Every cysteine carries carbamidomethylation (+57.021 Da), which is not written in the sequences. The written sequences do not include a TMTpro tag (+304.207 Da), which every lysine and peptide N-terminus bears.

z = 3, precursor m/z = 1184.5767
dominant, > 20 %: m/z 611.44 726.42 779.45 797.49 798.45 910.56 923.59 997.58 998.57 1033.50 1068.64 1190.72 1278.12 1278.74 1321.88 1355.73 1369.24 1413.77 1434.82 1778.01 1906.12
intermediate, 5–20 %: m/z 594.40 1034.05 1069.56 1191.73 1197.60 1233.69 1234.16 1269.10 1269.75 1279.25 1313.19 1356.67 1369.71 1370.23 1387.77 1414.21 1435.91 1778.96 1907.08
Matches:
1. AAFGQGSGPIMLDEVQCMGTEASLADCK (99%)
Calculated monoisotopic mass: 3550.7061 Da
Mass error: +0.6 ppm
Intensity explained: 80%
Observed mass: 3550.708 Da
Order taken from the database: A1-F3, G4-S7, G8-I10, M11-L12, D13-V15, G19-T20, C27-K28
Explained peaks:
  594.40 b3
  611.44 y2
  726.42 y3
  779.45 b5 or y4-H2O
  797.49 y4
  798.45 y4 isotope
  910.56 y5
  923.59 b7
  997.58 y6
  998.57 y6 isotope
  1033.50 b17++
  1068.64 y7
  1069.56 y7 isotope
  1190.72 b10
  1191.73 b10 isotope
  1197.60 y8
  1233.69 b21-H2O++
  1269.10 b22-H2O++
  1321.88 b23++
  1355.73 y10
  1356.67 y10 isotope
  1369.24 b24-H2O++
  1413.77 b25++
  1434.82 b12
  1435.91 b12 isotope
  1778.01 b15
  1778.96 b15 isotope
  1906.12 b16
  1907.08 b16 isotope

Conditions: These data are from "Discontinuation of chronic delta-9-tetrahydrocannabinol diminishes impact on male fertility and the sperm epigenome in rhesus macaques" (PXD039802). Origin (species): Macaca mulatta. The sample: run type: fraction series; material: seminal fluid; mixed conditions: pre-THC, moderate THC, heavy THC and post-discontinuation samples plus pooled reference. The proteins had been digested by trypsin. MS instrument: Orbitrap Fusion. Fragment m/z values are accurate only to about 0.5.